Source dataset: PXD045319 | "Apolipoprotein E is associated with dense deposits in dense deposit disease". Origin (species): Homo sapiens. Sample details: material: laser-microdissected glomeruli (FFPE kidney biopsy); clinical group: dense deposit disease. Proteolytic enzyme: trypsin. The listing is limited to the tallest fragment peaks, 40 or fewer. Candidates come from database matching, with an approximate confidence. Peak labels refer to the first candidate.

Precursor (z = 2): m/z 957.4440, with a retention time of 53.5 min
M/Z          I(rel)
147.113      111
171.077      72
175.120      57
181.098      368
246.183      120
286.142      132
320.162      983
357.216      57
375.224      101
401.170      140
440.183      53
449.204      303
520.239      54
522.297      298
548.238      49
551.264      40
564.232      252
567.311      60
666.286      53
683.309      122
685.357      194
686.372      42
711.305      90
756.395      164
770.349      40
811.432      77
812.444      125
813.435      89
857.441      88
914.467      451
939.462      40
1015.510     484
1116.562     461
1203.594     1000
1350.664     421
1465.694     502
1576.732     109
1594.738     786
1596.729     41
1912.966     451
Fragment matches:
m/z 147.113: y1+ +K
m/z 246.183: y2+ +V
m/z 375.224: y3+ +E
m/z 522.297: y4+ +F
m/z 685.357: y5+ +Y
m/z 756.395: y6+ +A
m/z 857.441: y7+ +T
m/z 914.467: y8+ +G
m/z 1015.510: y9+ +T
m/z 1116.562: y10+ +T
m/z 1203.594: y11+ +S
m/z 1350.664: y12+ +F
m/z 1465.694: y13+ +D
m/z 1594.738: y14+ +E
m/z 320.162: b2+ +YK[Formyl]
m/z 449.204: b3+ +E
m/z 564.232: b4+ +D
m/z 711.305: b5+ +F
m/z 770.349: b13++
m/z 357.216: y3-H2O+
m/z 1576.732: y14-H2O+
m/z 683.309: a5+
m/z 286.142: internal-K[Formyl]E
m/z 401.170: internal-K[Formyl]ED
m/z 440.183: internal-YFE
m/z 548.238: internal-K[Formyl]EDF
Top hit: YK[Formyl]EDFSTTGTAYFEVK
Est. probability: 90%
Competing matches: -
Mods: formylation on K2
Molecular formula: C88H124N18O30
Precursor mass error: +0.2 ppm
Bond coverage: 14 of 15